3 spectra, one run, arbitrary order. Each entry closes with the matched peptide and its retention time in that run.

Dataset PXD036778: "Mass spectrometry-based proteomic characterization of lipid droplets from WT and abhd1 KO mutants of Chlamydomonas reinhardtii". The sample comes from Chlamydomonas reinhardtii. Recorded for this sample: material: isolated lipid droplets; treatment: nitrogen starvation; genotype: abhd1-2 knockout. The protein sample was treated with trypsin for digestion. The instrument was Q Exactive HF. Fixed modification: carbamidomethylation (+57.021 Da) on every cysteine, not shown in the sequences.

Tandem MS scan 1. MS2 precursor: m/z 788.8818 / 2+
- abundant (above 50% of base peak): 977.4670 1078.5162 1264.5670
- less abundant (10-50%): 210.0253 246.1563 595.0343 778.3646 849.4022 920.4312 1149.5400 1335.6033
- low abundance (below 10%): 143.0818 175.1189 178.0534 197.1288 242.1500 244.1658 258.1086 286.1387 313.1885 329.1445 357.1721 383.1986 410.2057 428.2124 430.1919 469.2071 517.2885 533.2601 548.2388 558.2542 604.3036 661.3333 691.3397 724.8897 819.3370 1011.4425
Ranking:
1. AAVADATGAASSAATDAR	probable, 95%
Identified fragments:
977.4670	y11+
1078.5162	y12+
1264.5670	y14+
1149.5400	y13+
849.4022	y9+
778.3646	y8+
920.4312	y10+
1335.6033	y15+
246.1563	y2+
691.3397	y7+
242.1500	b3+
604.3036	y6+
286.1387	int. VAD
533.2601	y5+
258.1086	int. ADA
175.1189	y1+
428.2124	b5+
410.2057	b5-H2O+
143.0818	b2+
313.1885	b4+
RT: 39.1 min

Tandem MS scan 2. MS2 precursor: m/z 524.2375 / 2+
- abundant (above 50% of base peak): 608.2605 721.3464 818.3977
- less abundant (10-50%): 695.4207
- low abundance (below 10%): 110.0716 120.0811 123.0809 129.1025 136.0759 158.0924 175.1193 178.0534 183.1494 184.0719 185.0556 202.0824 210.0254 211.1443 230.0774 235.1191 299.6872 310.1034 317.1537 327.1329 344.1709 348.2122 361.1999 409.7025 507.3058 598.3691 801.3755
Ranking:
1. NDPLSCWR	secure, 99%
Identified fragments:
818.3977	y6+
608.2605	y4+
721.3464	y5+
801.3755	y6-NH3+
183.1494	int. PL-CO
409.7025	y6++
175.1193	y1+
202.0824	a2+
230.0774	b2+
344.1709	y2-NH3+
211.1443	int. PL
327.1329	b3+
361.1999	y2+
310.1034	b3-NH3+
158.0924	y1-NH3+
RT: 67.0 min

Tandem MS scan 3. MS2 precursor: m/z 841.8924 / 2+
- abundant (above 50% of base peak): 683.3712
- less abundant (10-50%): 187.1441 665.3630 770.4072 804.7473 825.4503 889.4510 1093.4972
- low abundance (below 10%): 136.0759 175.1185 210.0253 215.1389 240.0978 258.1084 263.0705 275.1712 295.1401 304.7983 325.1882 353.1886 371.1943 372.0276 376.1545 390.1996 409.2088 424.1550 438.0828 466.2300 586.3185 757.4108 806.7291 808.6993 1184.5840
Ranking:
1. TIIDM(+15.99)CYSPPVDGAK	secure, 99%
Identified fragments:
683.3712	y7+
770.4072	y8+
1093.4972	y10+
665.3630	y7-H2O+
187.1441	a2+
409.2088	int. PPVD
215.1389	b2+
390.1996	y4+
586.3185	y6+
275.1712	y3+
466.2300	int. PPVDG
263.0705	int. DM(+15.99)
376.1545	int. IDM(+15.99)
136.0759	imm(Y)
RT: 69.0 min